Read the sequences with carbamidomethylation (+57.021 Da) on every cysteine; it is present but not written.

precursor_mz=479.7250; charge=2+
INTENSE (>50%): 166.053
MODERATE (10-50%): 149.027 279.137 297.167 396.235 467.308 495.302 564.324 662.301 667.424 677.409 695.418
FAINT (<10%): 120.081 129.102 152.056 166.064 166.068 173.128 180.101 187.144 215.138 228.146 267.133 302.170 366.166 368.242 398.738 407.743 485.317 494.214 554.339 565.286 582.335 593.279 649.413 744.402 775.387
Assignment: RAS[Phospho]VVSLM[Oxidation]
Est. probability: 99%
Runners-up: none
PTMs: phosphorylation on S3 and oxidation on M8
Taxon: Mus musculus
Observed mass: 957.435 Da
Specificity: one end was not made by the enzyme
Order not fixed by the main ion series: R1-A2, S3-V4
Explained peaks: 166.053 y1, 215.138 y2-64, 228.146 b2, 279.137 y2, 297.167 b3-98, 302.170 y3-64, 366.166 y3, 396.235 b4-98, 494.214 b4, 495.302 b5-98, 565.286 a5, 582.335 b6-98, 593.279 b5, 662.301 b6-18, 695.418 b7-98, 775.387 b7-18

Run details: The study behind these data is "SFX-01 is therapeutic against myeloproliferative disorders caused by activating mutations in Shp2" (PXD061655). Sample: Mus musculus. The sample: material: CD11b+ myeloid bone marrow cells; genotype: Ptpn11 D61G heterozygous; time: 2 h; medium: serum-free medium; extract: TiO2-enriched phosphopeptides. Digestion was done with trypsin. MS instrument: Q Exactive.